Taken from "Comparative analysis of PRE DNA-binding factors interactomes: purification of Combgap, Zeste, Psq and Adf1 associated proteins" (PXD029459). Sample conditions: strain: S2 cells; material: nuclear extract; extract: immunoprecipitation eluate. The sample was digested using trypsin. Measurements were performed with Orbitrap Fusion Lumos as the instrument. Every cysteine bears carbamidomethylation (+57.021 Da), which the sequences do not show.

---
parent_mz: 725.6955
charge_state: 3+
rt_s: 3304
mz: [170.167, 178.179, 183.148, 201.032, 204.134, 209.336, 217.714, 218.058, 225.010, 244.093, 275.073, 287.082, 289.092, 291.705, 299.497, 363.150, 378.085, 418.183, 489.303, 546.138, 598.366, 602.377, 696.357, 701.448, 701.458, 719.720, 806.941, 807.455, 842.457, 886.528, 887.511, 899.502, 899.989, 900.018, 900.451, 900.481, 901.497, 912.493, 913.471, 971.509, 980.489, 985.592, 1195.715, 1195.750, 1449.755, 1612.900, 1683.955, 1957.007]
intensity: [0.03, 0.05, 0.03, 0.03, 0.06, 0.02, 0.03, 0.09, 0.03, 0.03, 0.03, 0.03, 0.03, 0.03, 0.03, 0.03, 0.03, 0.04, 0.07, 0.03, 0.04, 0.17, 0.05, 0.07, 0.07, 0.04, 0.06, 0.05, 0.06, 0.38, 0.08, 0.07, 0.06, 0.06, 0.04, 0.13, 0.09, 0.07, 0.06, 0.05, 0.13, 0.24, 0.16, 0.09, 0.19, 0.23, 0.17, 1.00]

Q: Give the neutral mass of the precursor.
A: Subtract 1.00728 from the m/z and multiply the result by 3: 2174.065 Da.

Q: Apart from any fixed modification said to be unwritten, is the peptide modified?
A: No, there is none to report.

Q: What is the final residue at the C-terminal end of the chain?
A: That is lysine (K).

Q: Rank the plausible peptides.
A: GCCNACEKPIVGQVITALGK (very high)

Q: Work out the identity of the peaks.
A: y2 (204.134), b2 (218.058), b3 (378.085), y5 (489.303), b5-NH3 (546.138), y12++ (598.366), y6 (602.377), y7 (701.458), y15++ (806.941), y16++ (842.457), y9 (886.528), y17++ (899.502), y10 (985.592), y12 (1195.750), y15 (1612.900), y16 (1683.955)

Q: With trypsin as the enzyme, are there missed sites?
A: None.